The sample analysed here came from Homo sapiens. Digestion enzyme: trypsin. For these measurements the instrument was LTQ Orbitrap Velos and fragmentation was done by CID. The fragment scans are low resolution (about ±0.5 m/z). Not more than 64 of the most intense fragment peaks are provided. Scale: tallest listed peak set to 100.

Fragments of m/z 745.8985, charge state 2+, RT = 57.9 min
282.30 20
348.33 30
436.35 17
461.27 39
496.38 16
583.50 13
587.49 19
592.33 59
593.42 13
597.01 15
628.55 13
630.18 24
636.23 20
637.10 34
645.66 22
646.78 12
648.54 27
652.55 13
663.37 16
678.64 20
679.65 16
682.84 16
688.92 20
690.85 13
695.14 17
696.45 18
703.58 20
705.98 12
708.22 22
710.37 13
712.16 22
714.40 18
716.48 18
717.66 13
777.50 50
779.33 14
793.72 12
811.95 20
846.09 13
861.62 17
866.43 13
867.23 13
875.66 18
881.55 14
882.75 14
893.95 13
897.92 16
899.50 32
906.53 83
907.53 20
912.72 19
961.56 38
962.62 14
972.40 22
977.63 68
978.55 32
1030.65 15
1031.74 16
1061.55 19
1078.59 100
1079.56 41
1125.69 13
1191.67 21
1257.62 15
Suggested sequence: LSVLTAENAMLNSK, probability 99%
Calculated monoisotopic mass: 1489.7810 Da | Mass error: +1.0 ppm | Share of listed intensity explained: 51% | Protein: Ankyrin repeat domain-containing protein 26 (ANKRD26, Q9UPS8) | Taxon: Homo sapiens | Observed mass: 1489.782 Da | Stretches of unproven order: L1-V3, S13-K14
Peak annotations:
y10	1078.59
y8	906.53
y9	977.63
y5	592.33
y7	777.50
y10 M+1	1079.56
y4	461.27
y9 M+1	978.55
b9	899.50
y3	348.33
y11	1191.67
b3-H2O	282.30
y8 M+1	907.53
y10-NH3	1061.55
b7	714.40
b7-H2O	696.45
b5-H2O	496.38
y6	663.37
b10	1030.65
b12	1257.62
b9-H2O	881.55
b11-H2O	1125.69
y5 M+1	593.42